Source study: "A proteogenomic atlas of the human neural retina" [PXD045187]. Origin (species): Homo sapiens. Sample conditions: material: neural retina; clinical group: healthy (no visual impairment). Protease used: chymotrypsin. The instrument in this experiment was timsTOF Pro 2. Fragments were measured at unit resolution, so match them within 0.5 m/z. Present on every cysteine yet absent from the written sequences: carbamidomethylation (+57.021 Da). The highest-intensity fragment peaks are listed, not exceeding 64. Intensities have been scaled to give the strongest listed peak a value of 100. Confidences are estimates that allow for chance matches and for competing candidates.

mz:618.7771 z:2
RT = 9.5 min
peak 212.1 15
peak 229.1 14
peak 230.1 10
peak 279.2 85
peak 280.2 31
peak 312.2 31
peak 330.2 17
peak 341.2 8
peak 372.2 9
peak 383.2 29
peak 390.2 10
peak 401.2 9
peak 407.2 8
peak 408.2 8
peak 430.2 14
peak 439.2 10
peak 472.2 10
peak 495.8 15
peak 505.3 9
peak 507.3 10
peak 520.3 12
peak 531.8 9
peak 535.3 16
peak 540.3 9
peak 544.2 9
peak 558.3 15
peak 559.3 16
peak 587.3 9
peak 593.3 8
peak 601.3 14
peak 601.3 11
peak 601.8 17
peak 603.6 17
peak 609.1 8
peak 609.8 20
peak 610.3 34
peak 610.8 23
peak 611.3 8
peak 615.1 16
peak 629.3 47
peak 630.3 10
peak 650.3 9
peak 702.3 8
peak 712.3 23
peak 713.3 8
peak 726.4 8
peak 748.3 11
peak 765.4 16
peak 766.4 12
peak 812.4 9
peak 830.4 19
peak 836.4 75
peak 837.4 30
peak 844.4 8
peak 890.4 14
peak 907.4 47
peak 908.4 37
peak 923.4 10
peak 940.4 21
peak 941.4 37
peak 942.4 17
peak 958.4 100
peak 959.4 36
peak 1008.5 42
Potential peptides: {"NNTAADDKQPY": 0.99}
Modifications: none | Molecular formula: C51H77N15O21 | Monoisotopic mass: 1235.5418 Da | Matched intensity: 61% | Bonds covered: 8 of 10 | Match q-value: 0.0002 | Protein match: High mobility group protein B1 (HMGB1, P09429) | Position in protein: 134-144 | Organism: Homo sapiens | Observed mass: 1235.540 Da
Assignments: b2-17 212.1 | b2 229.1 | y2 279.2 | b3-18 312.2 | b3 330.2 | b4-18 383.2 | y3-17 390.2 | b4 401.2 | y3 407.2 | b5 472.2 | y4 535.3 | a6 559.3 | b6 587.3 | prec-18(2+) 609.8 | y5 650.3 | b7 702.3 | y6-17 748.3 | y6 765.4 | b8-18 812.4 | b8 830.4 | y7 836.4 | y7 isotope 837.4 | y8-17 890.4 | y8 907.4 | b9-18 940.4 | b9-17 941.4 | b9-17 isotope 942.4 | b9 958.4 | b9 isotope 959.4 | y9 1008.5